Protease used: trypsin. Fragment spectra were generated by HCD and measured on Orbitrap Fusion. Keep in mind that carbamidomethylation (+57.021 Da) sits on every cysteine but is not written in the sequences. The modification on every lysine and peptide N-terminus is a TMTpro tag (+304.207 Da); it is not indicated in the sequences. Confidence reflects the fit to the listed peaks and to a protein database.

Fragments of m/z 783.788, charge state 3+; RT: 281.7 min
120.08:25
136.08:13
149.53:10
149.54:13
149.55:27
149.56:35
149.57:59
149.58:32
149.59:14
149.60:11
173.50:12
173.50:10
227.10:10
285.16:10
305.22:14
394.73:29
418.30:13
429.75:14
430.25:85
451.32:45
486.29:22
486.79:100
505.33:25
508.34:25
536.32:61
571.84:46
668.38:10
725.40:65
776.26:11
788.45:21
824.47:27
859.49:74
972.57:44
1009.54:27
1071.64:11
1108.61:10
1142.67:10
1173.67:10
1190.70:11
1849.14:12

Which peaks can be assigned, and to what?
y1 +K at 451.32 | y2 +G at 508.34 | y3 +C at 668.38 | y4 +G at 725.40 | y5 +V at 824.47 | y7 +GQ at 1009.54 | y8 +V at 1108.61 | b2 +SI at 505.33 | b5 +PEG at 788.45 | b6 +A at 859.49 | b7 +L at 972.57 | b8 +V at 1071.64 | b9 +A at 1142.67 | VGQ internal at 285.16 | whole tag at 305.22

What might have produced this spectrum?
#1 SIPEGALVAVVGQVGCGK (0.98)

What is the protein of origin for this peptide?
Multidrug resistance-associated protein 1 (Abcc1, O35379), residues 667 to 684.

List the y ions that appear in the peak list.
y1, y2, y3, y4, y5, y7 and y8.